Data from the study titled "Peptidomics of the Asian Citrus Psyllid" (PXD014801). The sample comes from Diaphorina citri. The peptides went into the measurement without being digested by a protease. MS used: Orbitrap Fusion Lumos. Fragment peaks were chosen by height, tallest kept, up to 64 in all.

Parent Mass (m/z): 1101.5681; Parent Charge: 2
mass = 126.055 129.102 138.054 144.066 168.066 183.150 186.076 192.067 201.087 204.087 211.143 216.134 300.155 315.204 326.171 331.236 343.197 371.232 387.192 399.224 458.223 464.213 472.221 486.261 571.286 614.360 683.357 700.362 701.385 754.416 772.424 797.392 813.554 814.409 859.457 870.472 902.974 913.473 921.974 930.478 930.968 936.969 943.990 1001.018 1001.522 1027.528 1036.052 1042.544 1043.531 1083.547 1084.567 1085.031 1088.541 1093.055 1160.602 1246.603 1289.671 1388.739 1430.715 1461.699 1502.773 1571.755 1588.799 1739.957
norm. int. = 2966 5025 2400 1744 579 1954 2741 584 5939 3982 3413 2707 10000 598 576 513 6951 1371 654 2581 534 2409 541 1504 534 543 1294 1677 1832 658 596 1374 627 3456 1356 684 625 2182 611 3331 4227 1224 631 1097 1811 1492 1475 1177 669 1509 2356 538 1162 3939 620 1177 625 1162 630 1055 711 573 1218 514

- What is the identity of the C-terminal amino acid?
  Asparagine, i.e. N.

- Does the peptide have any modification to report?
  No reportable modification.

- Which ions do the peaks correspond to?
  343.197: y3
458.223: y4
700.362: y6
814.409: y7
913.473: y8
1430.715: y13
1588.799: y15
1001.522: y19^2+
201.087: b2
300.155: b3
399.224: b4
486.261: b5
614.360: b6
701.385: b7
772.424: b8
859.457: b9
1160.602: b12
1289.671: b13
1388.739: b14
1502.773: b15
930.478: b18^2+
326.171: y3-NH3
797.392: y7-NH3
1571.755: y15-NH3
754.416: b8-H2O
921.974: b18-NH3^2+
371.232: a4
1093.055: parent-NH3^2+
183.150: int PL-CO
211.143: int PL
216.134: int SK
315.204: int VSK

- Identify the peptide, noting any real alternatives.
  AEVVSKSASSTLEVNKNDPLN, probability 0.99

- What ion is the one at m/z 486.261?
  m/z 486.261 is identified as b5, representing the first 5 residues (AEVVS), charge 1+.

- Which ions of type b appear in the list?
  b2, b3, b4, b5, b6, b7, b8, b9, b12, b13, b14, b15 and b18.

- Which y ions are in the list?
  y3, y4, y6, y7, y8, y13, y15 and y19.